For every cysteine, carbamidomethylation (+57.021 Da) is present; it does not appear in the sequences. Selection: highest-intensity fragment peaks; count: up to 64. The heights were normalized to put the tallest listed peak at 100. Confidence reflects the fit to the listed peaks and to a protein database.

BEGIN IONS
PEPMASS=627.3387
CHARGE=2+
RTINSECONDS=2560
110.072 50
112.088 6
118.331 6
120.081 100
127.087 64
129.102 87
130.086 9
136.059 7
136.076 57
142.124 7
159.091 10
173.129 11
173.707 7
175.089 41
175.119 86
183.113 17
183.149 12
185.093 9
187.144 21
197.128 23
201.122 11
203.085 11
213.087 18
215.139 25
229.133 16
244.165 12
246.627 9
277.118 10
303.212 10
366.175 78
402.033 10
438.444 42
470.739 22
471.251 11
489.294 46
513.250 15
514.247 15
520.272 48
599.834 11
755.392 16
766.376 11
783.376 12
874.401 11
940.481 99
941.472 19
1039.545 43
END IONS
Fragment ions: 175.12 -> y1, 303.21 -> y2, 489.29 -> y3, 755.39 -> y5, 940.48 -> y7, 470.74 -> y7^2+, 1039.55 -> y8, 520.27 -> y8^2+, 215.14 -> b2, 197.13 -> b2-H2O, 187.14 -> a2, 110.07 -> Imm-H, 112.09 -> Imm-R-NH3, 159.09 -> Imm-W
Likeliest peptide: LTVGQEHWKR
Reliability: 0.99
Molecular formula: C56H88N18O15; Monoisotopic mass: 1252.6677 Da; Mass error: -3.8 ppm; Bond coverage: 6 of 9; Protein match: Sorting nexin-9 (SNX9, Q9Y5X1); Taxon: Homo sapiens; Precursor neutral mass: 1252.663 Da; Order taken from the database: L1-T2, G4-Q5, E6-H7

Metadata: Taxonomy: Homo sapiens. Fragmented by HCD.